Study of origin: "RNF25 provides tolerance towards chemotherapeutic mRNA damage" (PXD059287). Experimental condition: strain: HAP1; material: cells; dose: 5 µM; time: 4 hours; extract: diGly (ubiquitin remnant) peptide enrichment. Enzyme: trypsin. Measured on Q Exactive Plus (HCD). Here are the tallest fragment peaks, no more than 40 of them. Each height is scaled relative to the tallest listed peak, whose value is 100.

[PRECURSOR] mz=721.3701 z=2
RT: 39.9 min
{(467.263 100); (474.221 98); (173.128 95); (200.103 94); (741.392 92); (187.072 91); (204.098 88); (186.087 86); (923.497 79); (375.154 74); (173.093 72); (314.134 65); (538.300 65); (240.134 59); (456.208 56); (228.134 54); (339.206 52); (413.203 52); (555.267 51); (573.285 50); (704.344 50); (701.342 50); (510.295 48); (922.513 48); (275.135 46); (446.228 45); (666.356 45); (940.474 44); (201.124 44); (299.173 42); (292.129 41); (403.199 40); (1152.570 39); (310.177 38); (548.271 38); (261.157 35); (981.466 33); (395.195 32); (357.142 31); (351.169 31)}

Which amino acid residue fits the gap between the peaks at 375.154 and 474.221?
The match is valine (V): gap 99.067, residue mass 99.068.

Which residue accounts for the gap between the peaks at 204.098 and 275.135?
Here the gap is 71.037, a match for alanine (A) with its residue mass of 71.037.

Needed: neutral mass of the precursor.
1440.726 Da, which is the difference m/z − 1.00728 multiplied by 2.

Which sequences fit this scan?
TASDVVQPAAVQAQG (0.99)

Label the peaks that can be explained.
- 204.098: y2
- 275.135: y3
- 403.199: y4
- 741.392: y8
- 173.093: b2
- 375.154: b4
- 474.221: b5
- 573.285: b6
- 701.342: b7
- 940.474: b10
- 186.087: y2-H2O
- 187.072: y2-NH3
- 357.142: b4-H2O
- 456.208: b5-H2O
- 446.228: a5
- 240.134: int PAA
- 299.173: int AVQ
- 339.206: int PAAV
- 467.263: int PAAVQ
- 538.300: int PAAVQA

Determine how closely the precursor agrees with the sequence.
Since the calculated m/z is 721.3677, the error works out to +3.3 ppm.

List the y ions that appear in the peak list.
y2, y3, y4 and y8.

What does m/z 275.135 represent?
The ion y3 accounts for m/z 275.135: the last 3 residues (AQG), charge 1+.

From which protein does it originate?
Protein LSM14 homolog B (LSM14B, Q9BX40), residues 196 to 210.